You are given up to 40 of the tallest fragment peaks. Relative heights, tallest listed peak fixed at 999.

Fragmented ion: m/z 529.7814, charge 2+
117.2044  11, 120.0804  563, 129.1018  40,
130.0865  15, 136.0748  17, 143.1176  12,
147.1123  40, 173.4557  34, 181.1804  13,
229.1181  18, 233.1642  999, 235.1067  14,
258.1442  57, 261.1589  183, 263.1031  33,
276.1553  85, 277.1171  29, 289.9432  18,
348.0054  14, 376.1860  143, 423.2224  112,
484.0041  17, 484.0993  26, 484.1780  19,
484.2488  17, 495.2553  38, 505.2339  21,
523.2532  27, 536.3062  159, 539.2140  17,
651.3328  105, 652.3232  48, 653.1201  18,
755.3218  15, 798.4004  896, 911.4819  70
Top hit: FIFDLFEK (prob. 99%)
Mass error: -0.2 ppm; Intensity explained: 92%; Backbone bonds with an ion: 7 of 7; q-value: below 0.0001; Residues whose order the peaks leave open: none
Marked peaks:
- imm. F, 120.0804
- y1-H2O, 129.1018
- y1-NH3, 130.0865
- y1, 147.1123
- internal-DL, 229.1181
- a2, 233.1642
- internal-FD-CO, 235.1067
- y2-H2O, 258.1442
- b2, 261.1589
- internal-FD, 263.1031
- y2, 276.1553
- internal-FE, 277.1171
- internal-IFD, 376.1860
- y3, 423.2224
- a4, 495.2553
- b4, 523.2532
- y4, 536.3062
- y5, 651.3328
- y6, 798.4004
- y7, 911.4819

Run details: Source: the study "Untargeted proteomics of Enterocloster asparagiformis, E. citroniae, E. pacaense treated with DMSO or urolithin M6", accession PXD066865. The sample: material: cell lysate; treatment: vehicle (DMSO); time: 4 h. Digestion protease: trypsin. The measurements were made on Orbitrap Fusion.